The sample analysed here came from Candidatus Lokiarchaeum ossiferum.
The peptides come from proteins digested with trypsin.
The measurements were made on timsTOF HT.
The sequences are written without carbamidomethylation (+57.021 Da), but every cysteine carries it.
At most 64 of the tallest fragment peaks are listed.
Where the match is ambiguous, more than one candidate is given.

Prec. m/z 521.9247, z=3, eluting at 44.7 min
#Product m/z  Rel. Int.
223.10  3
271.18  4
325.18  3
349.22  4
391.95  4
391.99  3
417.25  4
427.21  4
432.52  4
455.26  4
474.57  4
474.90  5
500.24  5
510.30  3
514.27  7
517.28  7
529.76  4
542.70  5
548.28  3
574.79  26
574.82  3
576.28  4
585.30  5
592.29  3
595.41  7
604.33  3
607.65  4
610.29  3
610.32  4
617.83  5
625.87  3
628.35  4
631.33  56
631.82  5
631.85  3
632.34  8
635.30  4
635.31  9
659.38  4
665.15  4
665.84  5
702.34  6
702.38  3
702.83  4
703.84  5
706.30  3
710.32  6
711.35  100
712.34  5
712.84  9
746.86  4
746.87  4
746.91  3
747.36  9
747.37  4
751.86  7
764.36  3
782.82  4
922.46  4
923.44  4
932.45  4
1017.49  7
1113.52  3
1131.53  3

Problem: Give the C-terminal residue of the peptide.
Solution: Arginine (R).

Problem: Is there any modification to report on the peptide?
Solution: Modifications to report: none.

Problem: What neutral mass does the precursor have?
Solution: The calculation (m/z − 1.00728) × 3 returns 1562.752 Da.

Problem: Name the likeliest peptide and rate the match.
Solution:
#1 AACIDRIESMIER (0.99)

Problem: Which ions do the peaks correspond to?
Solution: 417.25 y3; 474.57 y11 3+; 474.90 y11 3+ iso1; 514.27 int(DRIE); 517.28 y8 2+; 548.28 y4; 574.79 y9 2+; 631.33 y10 2+; 635.31 y5; 702.34 y11-H2O 2+; 702.83 y11-NH3 2+; 711.35 y11 2+; 746.87 y12 2+; 747.37 y12 2+ iso1; 764.36 y6; 1131.53 y9-NH3